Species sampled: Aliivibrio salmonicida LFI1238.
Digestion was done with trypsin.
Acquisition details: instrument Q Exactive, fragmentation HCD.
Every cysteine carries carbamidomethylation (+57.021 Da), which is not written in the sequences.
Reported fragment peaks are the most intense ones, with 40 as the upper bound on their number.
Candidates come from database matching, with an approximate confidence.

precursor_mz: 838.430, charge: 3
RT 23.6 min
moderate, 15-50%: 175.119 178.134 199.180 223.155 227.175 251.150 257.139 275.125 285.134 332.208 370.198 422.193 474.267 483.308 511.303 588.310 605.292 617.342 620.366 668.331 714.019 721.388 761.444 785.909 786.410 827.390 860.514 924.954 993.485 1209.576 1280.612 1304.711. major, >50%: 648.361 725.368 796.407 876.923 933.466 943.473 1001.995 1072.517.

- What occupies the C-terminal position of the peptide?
  The residue is arginine (R).

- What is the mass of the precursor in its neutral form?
  Neutral mass = 3 × (m/z − 1.00728) = 2512.268 Da.

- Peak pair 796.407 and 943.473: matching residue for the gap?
  A gap of 147.066 fits phenylalanine (F), residue mass 147.068.

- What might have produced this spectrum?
  #1 LLFHHIVTSANAHEFAHNGIER - secure

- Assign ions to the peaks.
  y1+ 175.119, a2+ 199.180, internal HI-CO 223.155, b2+ 227.175, internal HI 251.150, internal FH-CO 257.139, internal HH 275.125, internal FH 285.134, internal FHH 422.193, y4+ 474.267, a4+ 483.308, b4+ 511.303, y5+ 588.310, y10++ 605.292, b11++ 617.342, a5+ 620.366, b5+ 648.361, y19+++ 714.019, b13++ 721.388, y6+ 725.368, b6+ 761.444, b14++ 785.909, b14++ isotope 786.410, y7+ 796.407, y15++ 827.390, b7+ 860.514, y16++ 876.923, y17-NH3++ 924.954, y17++ 933.466, y8+ 943.473, y18-NH3++ 993.485, y18++ 1001.995, y9+ 1072.517, y10+ 1209.576, y11+ 1280.612, b12+ 1304.711